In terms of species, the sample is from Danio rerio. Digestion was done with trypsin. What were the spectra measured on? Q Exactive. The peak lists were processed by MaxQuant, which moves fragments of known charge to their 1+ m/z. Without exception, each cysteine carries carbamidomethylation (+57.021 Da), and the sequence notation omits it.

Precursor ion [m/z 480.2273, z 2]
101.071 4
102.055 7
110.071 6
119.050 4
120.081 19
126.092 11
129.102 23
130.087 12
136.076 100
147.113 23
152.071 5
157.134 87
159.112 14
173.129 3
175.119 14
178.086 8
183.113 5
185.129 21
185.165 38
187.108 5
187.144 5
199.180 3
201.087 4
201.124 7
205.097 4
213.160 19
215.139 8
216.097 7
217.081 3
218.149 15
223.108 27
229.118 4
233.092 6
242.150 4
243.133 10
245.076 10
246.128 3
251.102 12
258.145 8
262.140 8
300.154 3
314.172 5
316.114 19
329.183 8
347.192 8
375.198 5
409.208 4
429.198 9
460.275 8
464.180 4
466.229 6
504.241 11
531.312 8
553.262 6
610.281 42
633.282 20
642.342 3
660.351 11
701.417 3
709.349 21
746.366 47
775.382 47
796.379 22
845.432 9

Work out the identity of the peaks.
147.113 -> y1 | 262.140 -> y2 | 409.208 -> y3 | 466.229 -> y4 | 553.262 -> y5 | 610.281 -> y6 | 709.349 -> y7 | 796.379 -> y8 | 251.102 -> b2 | 129.102 -> y1-H2O | 130.087 -> y1-NH3 | 233.092 -> b2-H2O | 223.108 -> a2 | 120.081 -> Imm-F | 136.076 -> Imm-Y

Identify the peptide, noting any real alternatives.
YSVGSGFDK - 99%

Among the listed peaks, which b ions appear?
b2.

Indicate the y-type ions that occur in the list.
y1, y2, y3, y4, y5, y6, y7 and y8.